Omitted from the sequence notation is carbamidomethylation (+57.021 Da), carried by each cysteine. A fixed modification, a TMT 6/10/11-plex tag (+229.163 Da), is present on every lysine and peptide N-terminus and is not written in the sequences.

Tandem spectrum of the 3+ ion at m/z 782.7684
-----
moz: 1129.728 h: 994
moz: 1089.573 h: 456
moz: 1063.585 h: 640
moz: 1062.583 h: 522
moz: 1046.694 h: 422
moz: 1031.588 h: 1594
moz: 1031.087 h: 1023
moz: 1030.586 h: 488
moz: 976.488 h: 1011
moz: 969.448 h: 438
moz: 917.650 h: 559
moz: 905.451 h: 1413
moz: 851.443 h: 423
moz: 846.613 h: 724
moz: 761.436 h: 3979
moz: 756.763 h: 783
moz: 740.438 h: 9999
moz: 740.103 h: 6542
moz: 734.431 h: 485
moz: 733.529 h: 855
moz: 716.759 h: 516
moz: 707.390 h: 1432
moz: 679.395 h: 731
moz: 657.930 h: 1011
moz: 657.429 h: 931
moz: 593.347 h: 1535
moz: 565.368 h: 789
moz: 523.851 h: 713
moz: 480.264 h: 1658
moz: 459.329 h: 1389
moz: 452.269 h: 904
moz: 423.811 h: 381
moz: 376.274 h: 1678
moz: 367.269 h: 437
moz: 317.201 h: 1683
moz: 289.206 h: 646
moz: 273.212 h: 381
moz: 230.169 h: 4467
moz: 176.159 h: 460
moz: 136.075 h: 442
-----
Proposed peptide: SYLNM[Oxidation]DAIM[Oxidation]EAIKK
Probability correct: 99%
Mods: oxidation on M5 and oxidation on M9 | Explained intensity: 52% | Cleavages seen: 10 of 13 | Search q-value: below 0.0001 | Protein match: Propionyl-CoA carboxylase alpha chain, mitochondrial (Pcca, Q91ZA3) | Residues: 116-129 | Taxon: Mus musculus | Precursor neutral mass: 2345.283 Da
Fragment ions: 376.274 y1 | 733.529 y2 | 367.269 y2²⁺ | 846.613 y3 | 423.811 y3²⁺ | 917.650 y4 | 459.329 y4²⁺ | 1046.694 y5 | 523.851 y5²⁺ | 317.201 b1 | 480.264 b2 | 593.347 b3 | 707.390 b4 | 969.448 b6 | 1129.728 y6-CH4SO | 905.451 b6-CH4SO | 976.488 b7-CH4SO | 1089.573 b8-CH4SO | 289.206 a1 | 452.269 a2 | 679.395 a4 | 761.436 p-CH4SO³⁺ | 136.075 imm. Y | 230.169 intact tag

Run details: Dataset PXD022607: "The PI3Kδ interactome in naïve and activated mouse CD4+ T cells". The specimen is from Mus musculus. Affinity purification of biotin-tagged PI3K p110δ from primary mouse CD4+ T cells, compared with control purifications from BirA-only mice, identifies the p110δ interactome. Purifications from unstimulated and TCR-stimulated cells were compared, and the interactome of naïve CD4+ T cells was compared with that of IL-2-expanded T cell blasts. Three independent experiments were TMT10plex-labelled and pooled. Recorded for this sample: material: CD4+ T cell blasts; extract: streptavidin affinity purification; mixed: p110δ-AviTag vs control pull-down, unstimulated vs TCR-stimulated. Digestion enzyme: trypsin. Setup: Q Exactive Plus, HCD.